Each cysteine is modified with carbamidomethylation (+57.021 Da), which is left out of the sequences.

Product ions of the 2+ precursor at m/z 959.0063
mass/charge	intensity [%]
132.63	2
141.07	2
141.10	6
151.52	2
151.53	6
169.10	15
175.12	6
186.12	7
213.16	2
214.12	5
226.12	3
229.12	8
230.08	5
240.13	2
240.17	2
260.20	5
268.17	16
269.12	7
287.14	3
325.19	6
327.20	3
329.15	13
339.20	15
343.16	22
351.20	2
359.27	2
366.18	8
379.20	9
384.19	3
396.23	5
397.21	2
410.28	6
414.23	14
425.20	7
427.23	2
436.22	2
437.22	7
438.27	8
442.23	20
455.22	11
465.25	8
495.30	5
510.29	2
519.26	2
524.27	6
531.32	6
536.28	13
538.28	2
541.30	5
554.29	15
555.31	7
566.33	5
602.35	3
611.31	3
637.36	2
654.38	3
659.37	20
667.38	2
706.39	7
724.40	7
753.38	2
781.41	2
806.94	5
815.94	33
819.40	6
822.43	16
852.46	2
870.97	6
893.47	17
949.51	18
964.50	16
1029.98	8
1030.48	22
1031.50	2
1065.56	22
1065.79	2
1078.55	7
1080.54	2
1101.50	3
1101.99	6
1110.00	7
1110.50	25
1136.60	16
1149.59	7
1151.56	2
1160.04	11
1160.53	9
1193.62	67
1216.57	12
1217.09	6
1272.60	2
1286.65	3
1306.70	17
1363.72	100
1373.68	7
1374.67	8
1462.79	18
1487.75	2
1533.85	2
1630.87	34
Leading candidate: ASQPAVGLGATAAYGAGDVLK (99%)
PTMs: none | Precursor mass error: -1.2 ppm | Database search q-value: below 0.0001 | From protein: Protein TraB (traB, P41067) | Position in protein: 342-362 | Neutral mass: 1915.998 Da | Order taken from the database: A1-Q3, G17-D18, L20-K21
Peak labels: b2-H2O (141.07), PA-CO internal (141.10), PA internal (169.10), VL internal (213.16), QP internal (226.12), y2 (260.20), PAV internal (268.17), b3-H2O (269.12), b3 (287.14), PAVG internal (325.19), VGLG internal (327.20), y3 (359.27), b4-H2O (366.18), b4 (384.19), QPAV internal (396.23), a5 (427.23), b5-H2O (437.22), PAVGL internal (438.27), b5 (455.22), PAVGLG internal (495.30), y11-H2O^2+ (524.27), y5 (531.32), b6-H2O (536.28), b6 (554.29), y6 (602.35), b7 (611.31), y7 (659.37), b8-H2O (706.39), b8 (724.40), b9 (781.41), y18-H2O^2+ (806.94), y18^2+ (815.94), y8 (822.43), b10 (852.46), y19-H2O^2+ (870.97), y9 (893.47), y10 (964.50), y11 (1065.56), b13-NH3 (1078.55), y12 (1136.60), y13 (1193.62), y14 (1306.70), y15 (1363.72), y16 (1462.79), y17 (1533.85), y18 (1630.87)
Likely also present: IDNVLVCPNSNCISHAEPVSSSFAVR (3+), giving y1 (175.12), b2 (229.12), b3 (343.16), b4 (442.23), b5 (555.31), b6 (654.38), y9 (949.51), y11 (1149.59), y12 (1286.65), y13 (1373.68)

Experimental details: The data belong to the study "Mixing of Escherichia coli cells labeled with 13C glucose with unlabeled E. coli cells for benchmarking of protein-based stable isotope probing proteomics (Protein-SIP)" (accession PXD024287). Sample source (organism): Escherichia coli. Conditions of this sample: strain: K-12; material: cell pellet; medium: M9 minimal medium with glucose. Digestion: trypsin. Acquired on Q Exactive Plus with HCD.